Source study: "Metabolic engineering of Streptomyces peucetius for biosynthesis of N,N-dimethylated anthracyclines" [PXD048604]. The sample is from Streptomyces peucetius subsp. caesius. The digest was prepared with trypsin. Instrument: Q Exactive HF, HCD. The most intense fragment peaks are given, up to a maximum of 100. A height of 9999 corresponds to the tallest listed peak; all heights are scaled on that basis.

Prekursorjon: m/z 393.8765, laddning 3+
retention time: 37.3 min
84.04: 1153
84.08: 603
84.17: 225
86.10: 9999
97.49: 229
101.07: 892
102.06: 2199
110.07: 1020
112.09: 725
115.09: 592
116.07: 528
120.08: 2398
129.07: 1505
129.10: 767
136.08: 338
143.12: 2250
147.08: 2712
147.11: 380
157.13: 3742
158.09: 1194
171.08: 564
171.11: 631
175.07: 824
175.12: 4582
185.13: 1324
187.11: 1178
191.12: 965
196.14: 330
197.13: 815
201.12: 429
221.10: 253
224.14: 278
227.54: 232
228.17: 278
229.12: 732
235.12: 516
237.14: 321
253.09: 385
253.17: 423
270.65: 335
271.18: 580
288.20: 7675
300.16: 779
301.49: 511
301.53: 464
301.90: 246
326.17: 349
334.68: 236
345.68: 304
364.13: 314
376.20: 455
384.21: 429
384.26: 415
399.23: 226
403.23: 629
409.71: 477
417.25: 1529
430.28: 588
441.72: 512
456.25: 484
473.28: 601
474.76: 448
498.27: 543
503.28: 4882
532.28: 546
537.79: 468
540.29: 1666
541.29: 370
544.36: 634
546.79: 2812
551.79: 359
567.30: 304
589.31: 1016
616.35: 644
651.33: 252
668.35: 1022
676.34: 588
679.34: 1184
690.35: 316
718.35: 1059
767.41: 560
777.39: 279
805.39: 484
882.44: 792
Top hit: SSGLRFDELR
Probability: 0.99
Other contenders: none found
Calculated mass: 1178.6044 Da; Mass error: +2.8 ppm; Matched intensity: 56%; Observed mass: 1178.608 Da; Residues whose order the peaks leave open: G3-R5
Interpreted peaks:
175.12: y1 +R
288.20: y2 +L
417.25: y3 +E
532.28: y4 +D
679.34: y5 +F
503.28: y8^2 +GLR
546.79: y9^2 +S
175.07: b2 +SS
158.09: y1-NH3
271.18: y2-NH3
409.71: y6-NH3^2
537.79: y9-H2O^2
147.08: a2
143.12: int(GL-CO)
171.11: int(GL)
84.04: immonium E-H2O
86.10: immonium L/I
102.06: immonium E
112.09: immonium R-NH3
120.08: immonium F